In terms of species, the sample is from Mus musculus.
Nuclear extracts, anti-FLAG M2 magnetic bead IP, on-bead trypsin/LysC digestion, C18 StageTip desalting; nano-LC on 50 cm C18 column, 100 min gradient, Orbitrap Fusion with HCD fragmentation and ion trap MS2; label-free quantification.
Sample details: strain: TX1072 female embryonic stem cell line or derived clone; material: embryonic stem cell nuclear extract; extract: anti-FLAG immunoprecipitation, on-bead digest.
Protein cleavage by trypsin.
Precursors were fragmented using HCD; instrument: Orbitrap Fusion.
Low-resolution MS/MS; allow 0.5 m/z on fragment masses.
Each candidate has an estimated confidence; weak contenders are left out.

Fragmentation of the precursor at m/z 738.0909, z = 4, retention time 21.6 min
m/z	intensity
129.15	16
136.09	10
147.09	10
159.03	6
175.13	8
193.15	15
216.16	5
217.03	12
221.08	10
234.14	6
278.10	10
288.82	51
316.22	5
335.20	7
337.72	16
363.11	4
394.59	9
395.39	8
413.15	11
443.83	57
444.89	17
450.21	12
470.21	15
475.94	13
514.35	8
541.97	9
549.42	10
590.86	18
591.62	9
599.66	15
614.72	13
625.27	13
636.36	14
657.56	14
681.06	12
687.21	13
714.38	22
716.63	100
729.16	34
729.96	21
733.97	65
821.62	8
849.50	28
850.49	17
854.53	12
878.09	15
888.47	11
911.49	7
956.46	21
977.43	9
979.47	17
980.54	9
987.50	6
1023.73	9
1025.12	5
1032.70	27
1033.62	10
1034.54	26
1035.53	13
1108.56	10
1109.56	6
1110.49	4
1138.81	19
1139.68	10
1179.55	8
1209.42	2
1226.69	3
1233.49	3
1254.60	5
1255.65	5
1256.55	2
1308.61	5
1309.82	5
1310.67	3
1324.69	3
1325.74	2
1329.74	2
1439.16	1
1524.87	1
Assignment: RRPPS[+79.9663]PDPNTKVSEEAESQQWDTSK (prob. 95%)
Explained intensity: 38% | Backbone bonds with an ion: 13 of 24 | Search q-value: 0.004 | Protein match: Spectrin beta chain, non-erythrocytic 1 (Sptbn1, Q62261) | Residues: 2098-2122
Annotated peaks:
129.15  a1 or y1-H2O
147.09  y1
159.03  immonium W
216.16  y2-H2O
217.03  y2-NH3
234.14  y2
288.82  b5-H3PO4 2+
335.20  y3
394.59  b7-H3PO4 2+
443.83  b7 2+
450.21  y4
549.42  b9 2+
599.66  b10 2+
614.72  b11-H3PO4 2+ or b16 3+
636.36  y5
733.97  precursor-H2O 4+
821.62  b14 2+
979.47  y8
1032.70  y18 2+
1108.56  y9
1109.56  y9 M+1
1138.81  y20 2+
1179.55  y10